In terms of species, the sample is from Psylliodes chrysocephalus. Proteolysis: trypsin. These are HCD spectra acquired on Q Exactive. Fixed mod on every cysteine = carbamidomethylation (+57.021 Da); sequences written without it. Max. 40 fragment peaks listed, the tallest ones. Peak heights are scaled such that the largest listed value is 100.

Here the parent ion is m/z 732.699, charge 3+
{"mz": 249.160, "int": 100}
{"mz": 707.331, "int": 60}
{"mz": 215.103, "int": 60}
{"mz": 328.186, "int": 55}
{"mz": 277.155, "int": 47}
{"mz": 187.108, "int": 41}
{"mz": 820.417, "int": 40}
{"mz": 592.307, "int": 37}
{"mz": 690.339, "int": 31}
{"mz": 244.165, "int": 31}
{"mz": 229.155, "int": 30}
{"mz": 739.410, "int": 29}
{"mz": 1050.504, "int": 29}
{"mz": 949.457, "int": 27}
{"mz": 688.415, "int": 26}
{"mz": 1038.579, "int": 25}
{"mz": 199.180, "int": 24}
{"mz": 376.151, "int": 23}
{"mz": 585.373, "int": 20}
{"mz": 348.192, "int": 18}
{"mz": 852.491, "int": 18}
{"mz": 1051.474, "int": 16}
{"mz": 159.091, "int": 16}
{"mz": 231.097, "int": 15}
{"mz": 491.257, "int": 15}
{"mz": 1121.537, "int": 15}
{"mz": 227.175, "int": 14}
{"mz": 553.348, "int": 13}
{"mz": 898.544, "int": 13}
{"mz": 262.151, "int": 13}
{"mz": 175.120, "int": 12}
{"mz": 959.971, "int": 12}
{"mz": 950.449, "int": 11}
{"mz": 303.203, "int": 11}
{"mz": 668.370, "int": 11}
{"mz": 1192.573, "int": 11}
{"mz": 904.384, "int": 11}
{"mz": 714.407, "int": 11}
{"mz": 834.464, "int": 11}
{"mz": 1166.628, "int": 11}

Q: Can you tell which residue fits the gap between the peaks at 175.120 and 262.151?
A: The match is serine (S): gap 87.031, residue mass 87.032.

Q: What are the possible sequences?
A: DVLLGFTEEAATELDTTQSR
Reliability: 90%

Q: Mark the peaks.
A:
- y1, 175.120
- a2, 187.108
- internal-LL-CO, 199.180
- b2, 215.103
- internal-LL, 227.175
- internal-TE, 231.097
- y2, 262.151
- b3, 328.186
- y4, 491.257
- y5, 592.307
- y6, 707.331
- y7, 820.417
- y8, 949.457
- y9, 1050.504
- y10, 1121.537
- y11, 1192.573